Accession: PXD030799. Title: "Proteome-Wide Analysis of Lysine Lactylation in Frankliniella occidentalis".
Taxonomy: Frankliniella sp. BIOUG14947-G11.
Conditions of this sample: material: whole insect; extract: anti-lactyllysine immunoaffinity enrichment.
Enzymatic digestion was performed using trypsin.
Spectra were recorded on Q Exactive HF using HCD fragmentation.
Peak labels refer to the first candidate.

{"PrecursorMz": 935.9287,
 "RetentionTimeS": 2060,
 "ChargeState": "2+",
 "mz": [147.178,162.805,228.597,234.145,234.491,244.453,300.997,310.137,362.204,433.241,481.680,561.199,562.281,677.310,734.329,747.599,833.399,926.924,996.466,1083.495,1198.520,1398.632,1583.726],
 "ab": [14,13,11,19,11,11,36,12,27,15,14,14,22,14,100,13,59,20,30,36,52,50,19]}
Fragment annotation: 234.15 y2, 362.20 y3, 433.24 y4, 562.28 y5, 677.31 y6, 734.33 y7, 833.40 y8, 926.92 prec-H2O++, 996.47 y9, 1083.50 y10, 1198.52 y11, 1398.63 y12, 1583.73 y14
Best match: VGMGQK(lac)DSYVGDEAQSK
Estimated probability: 0.90
Other contenders: nothing close
Elemental formula: C77H123N21O31S
Theoretical neutral mass: 1869.8415 Da
Intensity explained: 76%
Bonds covered: 12 of 16
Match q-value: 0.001
Neutral mass: 1869.843 Da
Specificity: one end was not made by the enzyme